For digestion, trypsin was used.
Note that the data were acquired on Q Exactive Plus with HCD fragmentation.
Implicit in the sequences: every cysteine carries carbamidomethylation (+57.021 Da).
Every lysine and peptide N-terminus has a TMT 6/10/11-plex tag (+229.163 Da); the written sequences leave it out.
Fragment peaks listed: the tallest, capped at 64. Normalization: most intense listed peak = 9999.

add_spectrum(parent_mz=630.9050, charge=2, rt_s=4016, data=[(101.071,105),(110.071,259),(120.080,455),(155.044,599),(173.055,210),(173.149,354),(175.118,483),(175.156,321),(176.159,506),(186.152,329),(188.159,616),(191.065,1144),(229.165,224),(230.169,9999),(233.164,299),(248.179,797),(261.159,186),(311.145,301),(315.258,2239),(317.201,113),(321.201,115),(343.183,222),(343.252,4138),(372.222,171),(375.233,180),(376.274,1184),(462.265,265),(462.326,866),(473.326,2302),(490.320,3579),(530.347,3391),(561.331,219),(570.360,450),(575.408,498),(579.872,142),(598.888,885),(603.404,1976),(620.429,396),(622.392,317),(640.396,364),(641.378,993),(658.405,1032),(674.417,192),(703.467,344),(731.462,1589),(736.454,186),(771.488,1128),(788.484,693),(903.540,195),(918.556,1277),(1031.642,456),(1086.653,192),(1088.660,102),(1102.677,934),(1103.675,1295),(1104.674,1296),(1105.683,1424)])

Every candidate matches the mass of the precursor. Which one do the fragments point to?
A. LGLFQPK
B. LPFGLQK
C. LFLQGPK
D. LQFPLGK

The peptide is LFLQGPK (C). The matched b and y ions number 5 for A, 3 for B, 11 for C and 3 for D.

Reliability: high, 99%
Labelled peaks: immonium Q = 101.07; immonium F = 120.08; tag ion = 230.17; FL-CO internal = 233.16; FL internal = 261.16; a1 = 315.26; b1 = 343.25; y1 = 376.27; a2 = 462.33; y2 = 473.33; b2 = 490.32; y3 = 530.35; a3 = 575.41; b3 = 603.40; precursor-NH3++ = 622.39; y4-H2O = 640.40; y4-NH3 = 641.38; y4 = 658.41; a4 = 703.47; b4 = 731.46; y5 = 771.49; b5 = 788.48; y6 = 918.56